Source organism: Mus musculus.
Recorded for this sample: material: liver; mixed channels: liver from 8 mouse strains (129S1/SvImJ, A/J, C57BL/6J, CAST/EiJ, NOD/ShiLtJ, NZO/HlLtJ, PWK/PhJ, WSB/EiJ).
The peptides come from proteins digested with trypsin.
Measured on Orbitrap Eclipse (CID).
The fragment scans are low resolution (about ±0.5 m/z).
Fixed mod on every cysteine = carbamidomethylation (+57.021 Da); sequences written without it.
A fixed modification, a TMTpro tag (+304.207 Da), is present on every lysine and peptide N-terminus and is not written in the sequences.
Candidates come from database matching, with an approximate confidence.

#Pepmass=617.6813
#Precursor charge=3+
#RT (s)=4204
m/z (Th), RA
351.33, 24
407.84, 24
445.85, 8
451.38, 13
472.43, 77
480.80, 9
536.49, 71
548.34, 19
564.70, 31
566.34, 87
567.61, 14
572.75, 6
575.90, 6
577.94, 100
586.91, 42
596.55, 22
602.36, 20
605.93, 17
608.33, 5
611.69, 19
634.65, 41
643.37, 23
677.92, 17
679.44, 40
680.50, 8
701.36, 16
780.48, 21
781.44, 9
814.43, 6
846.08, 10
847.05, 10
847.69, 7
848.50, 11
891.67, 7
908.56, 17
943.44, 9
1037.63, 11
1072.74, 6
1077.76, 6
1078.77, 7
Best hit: MQHLEQTLN[Deamidated]K
Chance of being right: 0.99
Alternatives: none found
PTMs: deamidation on N9
Monoisotopic mass: 1850.0217 Da
Explained intensity: 73%
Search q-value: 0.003
Neutral mass: 1850.022 Da
Order not shown by the fragments: M1-H3
What each peak is: 577.94 b7-H2O++; 566.34 y2+; 472.43 b5++; 536.49 b6++; 586.91 b7++; 679.44 y3+; 351.33 b3++; 407.84 b4++; 643.37 b8++; 780.48 y4+; 611.69 precursor-H2O+++; 548.34 y2-H2O+; 908.56 y5+; 701.36 b3+; 451.38 y1+; 1037.63 y6+; 943.44 b5+; 781.44 y4+ M+1; 445.85 y5-H2O++; 680.50 y3+ M+1; 814.43 b4+; 575.90 y7++